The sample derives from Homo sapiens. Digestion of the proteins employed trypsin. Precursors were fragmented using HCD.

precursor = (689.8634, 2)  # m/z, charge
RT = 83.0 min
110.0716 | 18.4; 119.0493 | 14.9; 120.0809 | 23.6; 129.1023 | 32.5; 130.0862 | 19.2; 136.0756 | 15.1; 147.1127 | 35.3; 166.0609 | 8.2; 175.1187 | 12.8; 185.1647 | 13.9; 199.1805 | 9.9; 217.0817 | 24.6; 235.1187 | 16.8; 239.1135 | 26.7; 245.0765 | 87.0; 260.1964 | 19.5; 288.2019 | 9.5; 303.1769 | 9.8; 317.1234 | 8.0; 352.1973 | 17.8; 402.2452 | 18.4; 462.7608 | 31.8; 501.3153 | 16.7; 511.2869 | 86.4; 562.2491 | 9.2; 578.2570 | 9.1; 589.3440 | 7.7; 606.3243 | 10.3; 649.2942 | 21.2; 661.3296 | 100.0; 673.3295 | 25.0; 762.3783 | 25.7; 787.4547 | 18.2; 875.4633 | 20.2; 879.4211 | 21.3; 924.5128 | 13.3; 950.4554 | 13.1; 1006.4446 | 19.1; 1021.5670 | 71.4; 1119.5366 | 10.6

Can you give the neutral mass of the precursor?
That works out to 1377.712 Da: (m/z − 1.00728) × 2.

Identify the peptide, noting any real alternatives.
DEIPHN(+0.98)DIALLK
Estimated probability: 99%
Close rivals: -

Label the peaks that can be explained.
imm H (110.07), y1-H2O (129.10), y1-NH3 (130.09), y1 (147.11), a2 (217.08), internal PH (235.12), b2 (245.08), y2 (260.20), y8 2+ (462.76), y9 2+ (511.29), internal PHN(+0.98)DI (578.26), internal PHN(+0.98)DIA (649.29), y7 (787.45), y8 (924.51), b9 (1006.44), y9 (1021.57), b10 (1119.54)